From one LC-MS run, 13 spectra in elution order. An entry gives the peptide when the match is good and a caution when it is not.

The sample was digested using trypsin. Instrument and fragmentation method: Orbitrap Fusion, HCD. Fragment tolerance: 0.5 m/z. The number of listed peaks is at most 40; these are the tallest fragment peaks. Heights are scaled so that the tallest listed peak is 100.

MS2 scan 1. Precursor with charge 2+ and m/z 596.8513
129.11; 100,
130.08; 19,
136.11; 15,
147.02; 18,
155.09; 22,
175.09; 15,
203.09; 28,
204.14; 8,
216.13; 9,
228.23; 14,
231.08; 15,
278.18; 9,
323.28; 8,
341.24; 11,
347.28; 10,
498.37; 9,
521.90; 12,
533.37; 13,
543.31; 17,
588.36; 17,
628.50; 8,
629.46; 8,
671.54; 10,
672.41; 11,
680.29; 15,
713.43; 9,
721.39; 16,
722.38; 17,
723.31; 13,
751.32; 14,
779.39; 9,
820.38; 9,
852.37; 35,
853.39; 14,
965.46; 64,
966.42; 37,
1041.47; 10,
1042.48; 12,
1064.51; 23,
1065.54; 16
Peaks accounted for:
  147.02 y1 +K
  347.28 y3 +SI
  680.29 y6 +FGE
  751.32 y7 +A
  852.37 y8 +T
  965.46 y9 +L
  1064.51 y10 +V
  228.23 b2 +KV
  341.24 b3 +L
  129.11 y1-H2O
  323.28 b3-H2O
  853.39 y8 M+1
  966.42 y9 M+1
  1065.54 y10 M+1
First choice: KVLTAFGESIK
Assignment confidence: almost certain, 99%
Mods: none
Order not fixed by the main ion series: F6-E8, S9-I10

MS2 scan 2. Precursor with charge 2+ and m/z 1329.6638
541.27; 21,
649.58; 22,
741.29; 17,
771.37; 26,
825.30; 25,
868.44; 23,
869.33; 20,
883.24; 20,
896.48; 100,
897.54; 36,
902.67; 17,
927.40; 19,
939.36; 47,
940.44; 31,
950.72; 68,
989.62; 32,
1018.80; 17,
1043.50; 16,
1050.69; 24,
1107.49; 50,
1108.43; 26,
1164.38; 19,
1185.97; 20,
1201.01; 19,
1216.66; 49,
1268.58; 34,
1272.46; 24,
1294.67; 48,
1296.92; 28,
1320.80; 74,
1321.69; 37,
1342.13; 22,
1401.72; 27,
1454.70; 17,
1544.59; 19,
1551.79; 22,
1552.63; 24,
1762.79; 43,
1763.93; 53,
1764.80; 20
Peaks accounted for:
  771.37 y8
  939.36 y10 +PA
  1268.58 y14
  1454.70 y16 +GE
  1551.79 y17 +P
  1762.79 y19 +PN
  950.72 y20++ +H
  1050.69 y22++ +SL
  1201.01 y25++ +SLT
  896.48 b9
  1107.49 b11 +PN
  825.30 y9-NH3
  541.27 b6-H2O
  741.29 b8-H2O
  868.44 a9
  1320.80 precursor-H2O++
  897.54 b9 M+1
  940.44 y10 M+1
  1108.43 b11 M+1
  1552.63 y17 M+1
  1763.93 y19 M+1
First choice: SLGSLTSLHPNPGEGSGQPAPAAGTQAR
Assignment confidence: highly likely, 90%
Mods: none
Order not fixed by the main ion series: S1-G3, S4-T6, S7-L8, P10-N11, G13-E14, G15-Q18, P19-A20, P21-R28

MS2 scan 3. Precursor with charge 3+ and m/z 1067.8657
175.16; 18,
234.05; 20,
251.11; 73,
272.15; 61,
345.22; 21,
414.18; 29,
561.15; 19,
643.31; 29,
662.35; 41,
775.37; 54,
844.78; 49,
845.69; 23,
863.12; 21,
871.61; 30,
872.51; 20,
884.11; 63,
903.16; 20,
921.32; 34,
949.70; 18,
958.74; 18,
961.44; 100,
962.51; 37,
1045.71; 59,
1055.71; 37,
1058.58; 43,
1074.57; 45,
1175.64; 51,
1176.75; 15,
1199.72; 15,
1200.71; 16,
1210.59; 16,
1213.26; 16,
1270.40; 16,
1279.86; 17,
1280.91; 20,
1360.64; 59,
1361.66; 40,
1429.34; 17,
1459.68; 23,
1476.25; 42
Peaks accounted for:
  175.16 y1 +R
  345.22 y3 +VA
  561.15 y5 +TD
  662.35 y6 +T
  775.37 y7 +L
  961.44 y8 +W
  1074.57 y9 +L
  1175.64 y10 +T
  1360.64 y12 +GQ
  1459.68 y13 +V
  1476.25 y26++
  251.11 b2 +LH
  414.18 b3 +Y
  643.31 b5 +QT
  921.32 b16++
  949.70 b17++ +G
  1270.40 b22++
  1429.34 b25++ +TTD
  234.05 b2-NH3
  863.12 b15-H2O++
  1055.71 b19-H2O++
  962.51 y8 M+1
  1176.75 y10 M+1
  1361.66 y12 M+1
First choice: LHYQTPNKSEQEGTEVGQTLWLTTDVAR
Assignment confidence: almost certain, 99%
Mods: none
Order not fixed by the main ion series: L1-H2, Q4-T5, P6-E15, T24-D25, V26-A27

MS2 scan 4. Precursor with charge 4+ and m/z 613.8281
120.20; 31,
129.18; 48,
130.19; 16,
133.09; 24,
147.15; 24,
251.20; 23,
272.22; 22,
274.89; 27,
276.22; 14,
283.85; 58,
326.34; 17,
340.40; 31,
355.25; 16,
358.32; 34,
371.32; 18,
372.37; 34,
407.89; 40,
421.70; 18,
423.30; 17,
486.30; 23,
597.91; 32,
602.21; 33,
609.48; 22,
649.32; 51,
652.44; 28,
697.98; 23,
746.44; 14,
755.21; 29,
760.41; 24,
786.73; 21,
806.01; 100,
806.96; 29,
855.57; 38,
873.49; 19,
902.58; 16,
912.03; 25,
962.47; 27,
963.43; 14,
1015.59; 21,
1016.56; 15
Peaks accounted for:
  147.15 y1 +K
  276.22 y2 +E
  423.30 y3 +F
  649.32 y5 +PE
  697.98 y11++
  755.21 y12++ +D
  806.01 y13++ +T
  855.57 y14++ +V
  912.03 y15++ +L
  372.37 b6++
  421.70 b7++ +V
  902.58 b15++
  602.21 b15+++
  1015.59 b17++ +PE
  129.18 a1 or y1-H2O
  746.44 y12-H2O++ or y6-H2O
  609.48 precursor-H2O++++
  120.20 imm F
First choice: RKPTM[Oxidation]LVTDLTLRFDPEFEK
Assignment confidence: highly likely, 90%
Mods: oxidation on M5
Order not fixed by the main ion series: R1-M5, L10-D15, P16-E17

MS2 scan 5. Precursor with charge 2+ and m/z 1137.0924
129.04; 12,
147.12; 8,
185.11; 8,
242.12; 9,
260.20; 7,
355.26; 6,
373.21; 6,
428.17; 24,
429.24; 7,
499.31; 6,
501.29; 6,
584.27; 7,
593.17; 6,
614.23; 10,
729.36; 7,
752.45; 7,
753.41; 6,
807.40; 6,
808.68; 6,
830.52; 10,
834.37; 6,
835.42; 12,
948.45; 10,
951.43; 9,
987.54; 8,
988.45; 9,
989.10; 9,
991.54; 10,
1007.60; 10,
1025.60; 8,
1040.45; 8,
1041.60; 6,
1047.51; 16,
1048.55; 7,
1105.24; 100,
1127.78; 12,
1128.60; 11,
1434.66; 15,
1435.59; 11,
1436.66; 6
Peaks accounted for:
  147.12 y1 +K
  260.20 y2 +L
  373.21 y3 +L
  501.29 y4 +Q
  729.36 y6 +DI
  185.11 b2 +IA
  1025.60 b9
  830.52 b14++
  951.43 b16++ +IQ
  129.04 y1-H2O
  242.12 y2-H2O
  355.26 y3-H2O
  807.40 y13-H2O++
  614.23 y5 or a6
  1007.60 b9-H2O or b17++
First choice: IASLEQRVQM[Oxidation]QEDDIQLLK
Assignment confidence: highly likely, 90%
Mods: oxidation on M10
Order not fixed by the main ion series: I1-A2, S3-Q9, M10-D13

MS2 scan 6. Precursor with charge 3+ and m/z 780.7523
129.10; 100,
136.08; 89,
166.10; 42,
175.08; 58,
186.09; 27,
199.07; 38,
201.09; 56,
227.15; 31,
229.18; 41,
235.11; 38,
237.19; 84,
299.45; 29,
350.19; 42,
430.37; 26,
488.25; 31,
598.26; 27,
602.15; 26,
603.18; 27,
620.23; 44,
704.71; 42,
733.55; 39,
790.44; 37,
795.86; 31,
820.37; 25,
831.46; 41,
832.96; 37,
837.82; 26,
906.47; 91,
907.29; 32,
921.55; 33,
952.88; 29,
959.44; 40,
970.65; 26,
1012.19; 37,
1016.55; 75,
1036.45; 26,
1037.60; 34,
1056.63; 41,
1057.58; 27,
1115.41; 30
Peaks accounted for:
  175.08 y1 +R
  488.25 y4 +SII
  603.18 y5 +D
  831.46 y7 +EV
  959.44 y8 +K
  1016.55 y9 +G
  832.96 y15++
  1056.63 y19++
  704.71 y19+++
  229.18 b2 +VE
  820.37 b15++
  201.09 a2
  906.47 b8 or y16++
  970.65 y17++ or b18++
  136.08 imm Y
First choice: VEATKFTEVGYVGKEVDSIIR
Assignment confidence: almost certain, 99%
Mods: none
Order not fixed by the main ion series: V1-E2, A3-F6, T7-V12, S18-I20

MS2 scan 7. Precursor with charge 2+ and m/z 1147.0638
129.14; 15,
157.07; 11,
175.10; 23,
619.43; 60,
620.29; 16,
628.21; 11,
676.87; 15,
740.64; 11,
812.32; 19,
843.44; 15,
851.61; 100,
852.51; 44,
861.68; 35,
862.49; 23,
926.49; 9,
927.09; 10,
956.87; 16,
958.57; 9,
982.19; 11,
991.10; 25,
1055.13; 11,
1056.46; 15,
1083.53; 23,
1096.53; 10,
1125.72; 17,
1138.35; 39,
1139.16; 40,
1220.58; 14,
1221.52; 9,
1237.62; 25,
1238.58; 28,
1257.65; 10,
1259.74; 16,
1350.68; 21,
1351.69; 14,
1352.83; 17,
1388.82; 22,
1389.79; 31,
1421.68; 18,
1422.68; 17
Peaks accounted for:
  175.10 y1 +R
  1237.62 y10
  619.43 y10++
  1352.83 y11 +D
  676.87 y11++
  926.49 y16++
  1055.13 y18++ +EQ
  628.21 b6
  812.32 b8 +IA
  1056.46 b10 +ED
  843.44 y7-H2O
  1220.58 y10-NH3
  1096.53 b11-NH3
  157.07 a2 or y1-H2O
  861.68 y15++ or y7
  1138.35 precursor-H2O++
  1221.52 y10-NH3 M+1
First choice: IAEQEGIAEDGYRLIMNTNR
Assignment confidence: highly likely, 90%
Mods: none
Order not fixed by the main ion series: I1-A2, E3-Q4, E5-G6, I7-A8, G11-N19

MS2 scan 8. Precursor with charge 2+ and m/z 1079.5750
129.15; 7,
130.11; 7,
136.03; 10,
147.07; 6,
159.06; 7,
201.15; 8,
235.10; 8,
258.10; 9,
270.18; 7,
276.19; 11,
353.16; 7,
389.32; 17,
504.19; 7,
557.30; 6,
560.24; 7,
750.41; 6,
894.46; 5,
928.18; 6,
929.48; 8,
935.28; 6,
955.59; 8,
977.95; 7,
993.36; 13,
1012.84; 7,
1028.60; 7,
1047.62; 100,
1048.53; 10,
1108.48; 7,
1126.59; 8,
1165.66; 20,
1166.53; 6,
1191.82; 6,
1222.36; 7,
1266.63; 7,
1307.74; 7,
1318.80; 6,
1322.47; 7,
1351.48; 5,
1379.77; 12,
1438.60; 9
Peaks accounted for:
  147.07 y1 +K
  276.19 y2 +E
  389.32 y3 +I
  504.19 y4 +D
  993.36 y9
  1108.48 y10 +D
  1322.47 y12 +DV
  894.46 y16++
  270.18 b3 +GLV
  1165.66 b11
  1266.63 b12 +T
  1379.77 b13 +L
  129.15 y1-H2O
  130.11 y1-NH3
  258.10 y2-H2O
  557.30 y5-H2O
  353.16 b4-H2O
  1166.53 b11 M+1
First choice: GLVTPVLRDVDTLGM[Oxidation]ADIEK
Assignment confidence: almost certain, 99%
Mods: oxidation on M15
Order not fixed by the main ion series: G1-V3, P5-R8, D9-V10, G14-A16

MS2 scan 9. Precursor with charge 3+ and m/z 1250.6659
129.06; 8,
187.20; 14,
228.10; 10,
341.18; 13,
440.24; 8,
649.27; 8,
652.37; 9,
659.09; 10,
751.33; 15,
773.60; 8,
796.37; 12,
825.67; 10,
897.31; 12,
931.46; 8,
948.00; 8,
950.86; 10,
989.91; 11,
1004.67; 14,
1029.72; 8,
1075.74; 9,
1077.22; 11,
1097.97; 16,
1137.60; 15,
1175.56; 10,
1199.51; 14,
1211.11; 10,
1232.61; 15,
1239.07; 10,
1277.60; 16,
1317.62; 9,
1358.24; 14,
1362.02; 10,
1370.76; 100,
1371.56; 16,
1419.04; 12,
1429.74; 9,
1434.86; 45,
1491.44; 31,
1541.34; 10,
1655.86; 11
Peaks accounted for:
  773.60 y14++
  1370.76 y26++
  1434.86 y27++ +K
  1491.44 y28++ +I
  1655.86 y31++ +ETV
  228.10 b2 +VQ
  341.18 b3 +L
  440.24 b4 +V
  1277.60 y24-H2O++
  652.37 b6-H2O
  751.33 b7-H2O
  1137.60 y11 or y21++
  1362.02 y26-H2O++ or y26-NH3++
First choice: VQLVETVIKPALANGTWVIGDRHDLSTQAYQGGGR
Assignment confidence: about even, 60%
Next best: something unlisted [about even, 40%]

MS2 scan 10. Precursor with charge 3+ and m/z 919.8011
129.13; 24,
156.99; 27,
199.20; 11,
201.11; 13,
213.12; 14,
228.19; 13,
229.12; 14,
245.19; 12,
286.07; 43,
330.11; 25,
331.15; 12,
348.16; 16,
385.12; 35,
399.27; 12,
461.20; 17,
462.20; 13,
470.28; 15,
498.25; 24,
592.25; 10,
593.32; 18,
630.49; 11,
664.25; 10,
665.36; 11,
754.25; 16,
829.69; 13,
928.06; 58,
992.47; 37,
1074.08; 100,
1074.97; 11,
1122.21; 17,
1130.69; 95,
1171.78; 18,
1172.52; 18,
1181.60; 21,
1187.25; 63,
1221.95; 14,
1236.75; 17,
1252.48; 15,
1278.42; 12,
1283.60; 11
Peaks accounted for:
  829.69 y13++
  928.06 y15++ +PV
  1074.08 y17++ +YE
  1130.69 y18++ +I
  754.25 y18+++
  1187.25 y19++ +I
  1236.75 y20++ +V
  156.99 b2 +GV
  286.07 b3 +E
  385.12 b4 +V
  498.25 b5 +I
  399.27 y3-H2O
  1252.48 y10-H2O
  593.32 b6-H2O
  129.13 a2
  470.28 a5
  461.20 y7++ or y11-H2O+++
  992.47 y16++ or b17++
  1283.60 b22-NH3++ or b22-H2O++
First choice: GVEVIIYEPVMKEDSFFNSRLER
Assignment confidence: highly likely, 90%
Mods: none
Order not fixed by the main ion series: G1-V2, Y7-E8, P9-V10, M11-R23

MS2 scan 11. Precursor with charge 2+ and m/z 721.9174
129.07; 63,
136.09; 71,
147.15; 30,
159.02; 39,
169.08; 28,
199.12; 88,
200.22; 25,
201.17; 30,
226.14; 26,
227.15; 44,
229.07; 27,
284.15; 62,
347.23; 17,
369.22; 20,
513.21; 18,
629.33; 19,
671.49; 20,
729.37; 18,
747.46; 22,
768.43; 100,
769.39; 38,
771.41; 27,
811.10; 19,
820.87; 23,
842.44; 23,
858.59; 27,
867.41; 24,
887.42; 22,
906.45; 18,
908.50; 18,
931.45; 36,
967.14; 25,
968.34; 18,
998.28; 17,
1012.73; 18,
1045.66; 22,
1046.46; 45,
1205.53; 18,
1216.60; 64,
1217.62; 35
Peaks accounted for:
  147.15 y1 +K
  347.23 y3 +LS
  671.49 y7
  768.43 y8 +P
  931.45 y9 +Y
  1046.46 y10 +D
  1216.60 y12 +GL
  227.15 b2 +LL
  284.15 b3 +G
  129.07 y1-H2O
  199.12 a2
  369.22 a4
  136.09 imm Y
  769.39 y8 M+1
  1217.62 y12 M+1
First choice: LLGLDYPGGPLLSK
Assignment confidence: almost certain, 99%
Mods: none
Order not fixed by the main ion series: G8-L11, L12-S13

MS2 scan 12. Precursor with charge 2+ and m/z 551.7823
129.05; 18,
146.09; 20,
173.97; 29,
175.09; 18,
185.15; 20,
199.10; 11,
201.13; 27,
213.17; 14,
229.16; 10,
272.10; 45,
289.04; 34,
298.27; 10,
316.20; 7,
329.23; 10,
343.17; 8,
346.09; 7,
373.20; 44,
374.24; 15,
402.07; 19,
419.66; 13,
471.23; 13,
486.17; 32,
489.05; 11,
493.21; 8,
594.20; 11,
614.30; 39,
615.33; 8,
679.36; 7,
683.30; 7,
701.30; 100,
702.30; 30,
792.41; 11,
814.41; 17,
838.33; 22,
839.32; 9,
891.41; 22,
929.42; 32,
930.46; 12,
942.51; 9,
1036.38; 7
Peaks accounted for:
  175.09 y1 +R
  272.10 y2 +P
  373.20 y3 +T
  486.17 y4 +L
  614.30 y5 +Q
  701.30 y6 +S
  814.41 y7 +L
  929.42 y8 +D
  173.97 b1 +[Acetyl]-M
  289.04 b2 +D
  402.07 b3 +L
  489.05 b4 +S
  683.30 y6-H2O
  146.09 a1
  374.24 y3 M+1
  615.33 y5 M+1
  702.30 y6 M+1
  930.46 y8 M+1
First choice: [Acetyl]-MDLSQLTPR
Assignment confidence: almost certain, 99%
Mods: acetylation on the N-terminus
Order not fixed by the main ion series: none

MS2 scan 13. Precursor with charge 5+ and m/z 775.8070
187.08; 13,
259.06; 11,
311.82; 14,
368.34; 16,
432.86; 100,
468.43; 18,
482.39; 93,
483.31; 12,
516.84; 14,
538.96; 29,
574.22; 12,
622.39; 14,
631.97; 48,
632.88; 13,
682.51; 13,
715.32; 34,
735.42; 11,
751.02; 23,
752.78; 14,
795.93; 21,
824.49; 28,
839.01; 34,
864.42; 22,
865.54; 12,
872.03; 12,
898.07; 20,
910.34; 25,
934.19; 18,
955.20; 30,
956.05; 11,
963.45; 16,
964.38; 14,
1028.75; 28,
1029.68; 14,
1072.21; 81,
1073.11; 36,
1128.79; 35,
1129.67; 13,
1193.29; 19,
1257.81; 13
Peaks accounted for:
  516.84 y9++
  682.51 y12++ +SED
  751.02 y13++ +H
  824.49 y14++ +F
  898.07 y15++ +F
  955.20 y16++ +N
  1028.75 y17++ +F
  1072.21 y18++ +S
  715.32 y18+++
  1128.79 y19++ +I
  752.78 y19+++
  1193.29 y20++ +E
  795.93 y20+++
  1257.81 y21++ +E
  839.01 y21+++
  872.03 y22+++ +V
  934.19 y24+++ +AD
  622.39 b6
  311.82 b6++
  735.42 b7 +I
  368.34 b7++
  864.42 b8 +E
  432.86 b8++
  963.45 b9 +V
  482.39 b9++
  538.96 b10++ +L
  631.97 b12++ +AD
  574.22 b11++ or y10++
  865.54 b8 M+1
First choice: SGLRHAIEVLADVEEISFNFFHSEDVVRHPVVAR
Assignment confidence: almost certain, 99%
Mods: none
Order not fixed by the main ion series: S1-A6, A11-D12, S23-D25, V26-R34